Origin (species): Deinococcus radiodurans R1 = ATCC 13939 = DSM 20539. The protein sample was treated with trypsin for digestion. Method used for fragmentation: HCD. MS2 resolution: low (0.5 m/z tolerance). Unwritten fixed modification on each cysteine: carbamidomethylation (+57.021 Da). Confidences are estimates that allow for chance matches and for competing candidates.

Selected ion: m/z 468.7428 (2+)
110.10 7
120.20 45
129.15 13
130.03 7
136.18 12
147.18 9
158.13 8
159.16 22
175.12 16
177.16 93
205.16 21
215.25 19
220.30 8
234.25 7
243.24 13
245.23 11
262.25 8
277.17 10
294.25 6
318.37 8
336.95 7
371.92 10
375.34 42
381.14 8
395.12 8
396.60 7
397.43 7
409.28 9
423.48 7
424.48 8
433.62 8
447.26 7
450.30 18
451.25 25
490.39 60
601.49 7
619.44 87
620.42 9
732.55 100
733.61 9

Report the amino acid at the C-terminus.
That is arginine (R).

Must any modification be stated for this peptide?
None.

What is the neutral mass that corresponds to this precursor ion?
From (m/z − 1.00728) × 2 we get 935.471 Da.

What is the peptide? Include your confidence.
  GFLEDLSR, 99%

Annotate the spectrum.
Imm-F: 120.20
y1-NH3: 158.13
y1: 175.12
a2: 177.16
b2: 205.16
y2-NH3: 245.23
y2: 262.25
b3: 318.37
y3: 375.34
b4: 447.26
y4: 490.39
y5-H2O: 601.49
y5: 619.44
y5 M+1: 620.42
y6: 732.55
y6 M+1: 733.61

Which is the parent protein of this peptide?
Sigma-B regulator RsbR (DR_B0024, Q9RZT9), residues 87 to 94.

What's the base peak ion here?
m/z: 732.55 | Ion: y6 | Description: the last 6 residues (LEDLSR), charge 1+

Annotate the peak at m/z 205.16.
mz=205.16; ion=b2; description=the first 2 residues (GF), charge 1+